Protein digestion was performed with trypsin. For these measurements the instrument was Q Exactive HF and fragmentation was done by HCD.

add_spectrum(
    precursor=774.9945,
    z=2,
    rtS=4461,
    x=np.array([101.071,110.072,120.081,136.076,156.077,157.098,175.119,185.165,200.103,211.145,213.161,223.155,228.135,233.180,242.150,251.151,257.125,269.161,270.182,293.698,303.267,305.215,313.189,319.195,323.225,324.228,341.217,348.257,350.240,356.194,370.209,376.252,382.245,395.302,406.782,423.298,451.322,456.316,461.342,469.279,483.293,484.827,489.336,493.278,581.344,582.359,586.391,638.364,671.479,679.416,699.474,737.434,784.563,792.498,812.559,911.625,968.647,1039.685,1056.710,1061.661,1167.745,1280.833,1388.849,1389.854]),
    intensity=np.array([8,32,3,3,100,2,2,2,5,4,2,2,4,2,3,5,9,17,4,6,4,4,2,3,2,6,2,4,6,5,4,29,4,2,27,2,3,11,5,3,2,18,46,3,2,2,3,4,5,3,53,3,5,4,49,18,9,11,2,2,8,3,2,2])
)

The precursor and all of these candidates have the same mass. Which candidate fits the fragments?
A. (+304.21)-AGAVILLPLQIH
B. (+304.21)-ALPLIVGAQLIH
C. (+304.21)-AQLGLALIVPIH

The answer is B. Matched b and y ions stand at 5 for A, 16 for B and 4 for C.

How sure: near certain
Annotation: 101.071 -> imm. Q; 110.072 -> imm. H; 156.077 -> y1; 157.098 -> internal VG; 185.165 -> internal IV-CO; 200.103 -> internal AQ; 211.145 -> internal LP; 213.161 -> internal IV; 228.135 -> internal VGA; 242.150 -> internal QL; 251.151 -> y2-H2O; 257.125 -> internal GAQ; 269.161 -> y2; 270.182 -> internal IVG; 305.215 -> cleaved tag; 313.189 -> internal AQL; 324.228 -> internal LPL; 341.217 -> internal IVGA; 348.257 -> a1; 356.194 -> internal VGAQ; 370.209 -> internal GAQL; 376.252 -> b1; 382.245 -> y3; 423.298 -> internal PLIV; 461.342 -> a2; 489.336 -> b2; 493.278 -> y4-NH3; 581.344 -> y5; 586.391 -> b3; 638.364 -> y6; 671.479 -> a4; 699.474 -> b4; 737.434 -> y7; 784.563 -> a5; 812.559 -> b5; 911.625 -> b6; 968.647 -> b7; 1039.685 -> b8; 1167.745 -> b9; 1280.833 -> b10